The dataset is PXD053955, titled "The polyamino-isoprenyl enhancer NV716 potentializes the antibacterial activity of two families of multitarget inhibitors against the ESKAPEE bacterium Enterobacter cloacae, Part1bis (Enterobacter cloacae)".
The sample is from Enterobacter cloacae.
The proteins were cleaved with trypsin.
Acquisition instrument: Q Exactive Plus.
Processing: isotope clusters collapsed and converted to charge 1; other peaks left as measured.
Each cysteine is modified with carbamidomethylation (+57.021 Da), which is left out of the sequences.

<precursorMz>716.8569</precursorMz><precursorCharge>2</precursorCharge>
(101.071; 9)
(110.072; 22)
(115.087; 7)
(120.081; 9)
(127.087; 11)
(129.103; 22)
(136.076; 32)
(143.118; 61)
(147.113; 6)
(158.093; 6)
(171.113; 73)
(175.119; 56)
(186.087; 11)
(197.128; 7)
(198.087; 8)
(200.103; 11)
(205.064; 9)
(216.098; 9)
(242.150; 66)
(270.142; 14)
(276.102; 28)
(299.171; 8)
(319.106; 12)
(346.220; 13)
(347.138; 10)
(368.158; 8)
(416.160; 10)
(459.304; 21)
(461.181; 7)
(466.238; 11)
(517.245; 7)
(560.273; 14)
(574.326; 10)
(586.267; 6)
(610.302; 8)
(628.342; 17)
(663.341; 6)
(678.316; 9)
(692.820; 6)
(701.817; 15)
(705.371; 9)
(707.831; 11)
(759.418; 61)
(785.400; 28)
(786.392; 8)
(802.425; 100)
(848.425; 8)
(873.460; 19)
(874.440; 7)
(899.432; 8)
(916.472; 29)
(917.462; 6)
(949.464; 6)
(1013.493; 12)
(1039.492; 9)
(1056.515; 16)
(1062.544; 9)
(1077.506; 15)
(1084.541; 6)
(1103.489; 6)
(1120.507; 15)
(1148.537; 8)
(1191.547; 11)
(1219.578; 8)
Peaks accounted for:
802.43  y6
171.11  b2
242.15  b3
143.12  a2
175.12  y1
916.47  y7
785.40  y6-NH3
276.10  int AGM(+15.99)
459.30  y3
346.22  y2
319.11  int GM(+15.99)N
200.10  int AAG
574.33  y4
347.14  int AAGM(+15.99)
416.16  int GM(+15.99)NP
205.06  int GM(+15.99)
705.37  y5
299.17  int VAAG
517.25  b6
1103.49  y9-NH3
158.09  y1-NH3
Proposed peptide: AVAAGM(+15.99)NPMDLK(+43.01)R
P(correct): 0.90
Other possibilities: none
Calculated monoisotopic mass: 1431.6963 Da
Explained intensity: 53%
Measured neutral mass: 1431.699 Da
Order not fixed by the main ion series: A1-V2, A4-M6